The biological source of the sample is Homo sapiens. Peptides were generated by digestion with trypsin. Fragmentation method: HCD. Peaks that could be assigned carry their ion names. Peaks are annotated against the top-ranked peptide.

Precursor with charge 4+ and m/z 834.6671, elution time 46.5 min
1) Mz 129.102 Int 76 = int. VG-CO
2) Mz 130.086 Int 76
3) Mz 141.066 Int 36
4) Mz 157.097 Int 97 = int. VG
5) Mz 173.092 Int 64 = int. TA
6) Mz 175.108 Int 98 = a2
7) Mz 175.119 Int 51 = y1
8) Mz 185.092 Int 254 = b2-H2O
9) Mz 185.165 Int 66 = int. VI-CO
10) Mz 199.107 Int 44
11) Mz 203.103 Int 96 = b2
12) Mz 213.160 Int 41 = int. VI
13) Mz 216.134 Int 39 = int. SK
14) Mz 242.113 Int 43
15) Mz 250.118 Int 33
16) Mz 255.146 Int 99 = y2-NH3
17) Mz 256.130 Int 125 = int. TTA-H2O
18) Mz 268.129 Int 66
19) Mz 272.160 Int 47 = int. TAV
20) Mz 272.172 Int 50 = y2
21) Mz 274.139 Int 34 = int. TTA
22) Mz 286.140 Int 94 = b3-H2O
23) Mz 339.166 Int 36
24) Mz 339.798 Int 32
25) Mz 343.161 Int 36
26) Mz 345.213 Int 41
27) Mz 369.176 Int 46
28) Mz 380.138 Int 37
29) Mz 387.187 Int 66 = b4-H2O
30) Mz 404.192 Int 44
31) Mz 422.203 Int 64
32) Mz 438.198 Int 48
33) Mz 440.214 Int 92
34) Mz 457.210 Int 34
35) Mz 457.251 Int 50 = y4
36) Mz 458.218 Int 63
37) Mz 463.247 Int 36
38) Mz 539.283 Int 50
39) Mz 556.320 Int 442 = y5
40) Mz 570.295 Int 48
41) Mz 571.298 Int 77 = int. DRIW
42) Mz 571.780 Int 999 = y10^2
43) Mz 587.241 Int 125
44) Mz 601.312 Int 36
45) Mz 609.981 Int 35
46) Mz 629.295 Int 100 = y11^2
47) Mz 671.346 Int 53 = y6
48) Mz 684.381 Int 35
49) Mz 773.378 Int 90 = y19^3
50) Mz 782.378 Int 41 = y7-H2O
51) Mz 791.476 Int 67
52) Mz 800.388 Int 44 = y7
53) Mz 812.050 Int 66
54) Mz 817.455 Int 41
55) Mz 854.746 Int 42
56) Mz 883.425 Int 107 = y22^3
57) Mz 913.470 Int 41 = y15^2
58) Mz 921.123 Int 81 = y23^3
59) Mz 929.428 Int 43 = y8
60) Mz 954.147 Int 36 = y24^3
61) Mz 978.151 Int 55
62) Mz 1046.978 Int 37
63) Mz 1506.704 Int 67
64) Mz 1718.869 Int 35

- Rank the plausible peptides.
  TTTTAVISKDFTEDRIWLN(deam)GREEDVGQPR (prob. 0.99)

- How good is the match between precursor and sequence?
  The calculated m/z comes out at 834.6680, for an error of -1.1 ppm.

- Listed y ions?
  y1, y2, y4, y5, y6, y7, y8, y10, y11, y15, y19, y22, y23 and y24.

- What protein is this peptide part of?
  Diphosphomevalonate decarboxylase (MVD, P53602), residues 50 to 78.

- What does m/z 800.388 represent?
  The signal at m/z 800.388 is annotated y7: the last 7 residues (EDVGQPR), charge 1+.